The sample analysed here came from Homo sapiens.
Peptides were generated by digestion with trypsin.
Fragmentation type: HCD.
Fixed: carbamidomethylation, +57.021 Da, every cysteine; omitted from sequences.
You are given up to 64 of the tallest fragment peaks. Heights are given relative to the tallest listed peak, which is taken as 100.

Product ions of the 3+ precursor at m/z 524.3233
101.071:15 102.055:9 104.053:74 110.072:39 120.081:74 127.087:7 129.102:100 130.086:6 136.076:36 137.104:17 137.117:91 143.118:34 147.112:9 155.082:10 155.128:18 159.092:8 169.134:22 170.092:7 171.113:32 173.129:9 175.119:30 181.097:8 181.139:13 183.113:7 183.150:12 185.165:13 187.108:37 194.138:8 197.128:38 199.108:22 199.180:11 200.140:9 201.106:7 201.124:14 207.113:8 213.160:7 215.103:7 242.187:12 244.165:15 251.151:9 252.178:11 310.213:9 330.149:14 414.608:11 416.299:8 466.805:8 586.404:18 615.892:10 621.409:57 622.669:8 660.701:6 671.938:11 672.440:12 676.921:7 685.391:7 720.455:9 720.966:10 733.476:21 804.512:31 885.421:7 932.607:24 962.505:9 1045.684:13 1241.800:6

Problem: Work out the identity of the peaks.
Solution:
m/z 175.119: y1 +R
m/z 416.299: y3 +LK
m/z 586.404: y5 +GI
m/z 733.476: y6 +F
m/z 804.512: y7 +A
m/z 932.607: y8 +K
m/z 466.805: y8^2
m/z 1045.684: y9 +I
m/z 1241.800: y11 +PV
m/z 621.409: y11^2
m/z 414.608: y11^3
m/z 671.938: y12^2 +T
m/z 720.455: y13^2 +P
m/z 330.149: b3 +MPT
m/z 200.140: y3-17^2
m/z 201.106: a2
m/z 310.213: internal PVI
m/z 104.053: M immonium
m/z 120.081: F immonium
m/z 672.440: y12^2+i

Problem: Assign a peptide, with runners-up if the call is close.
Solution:
#1 MPTPVIKAFGILKR	99%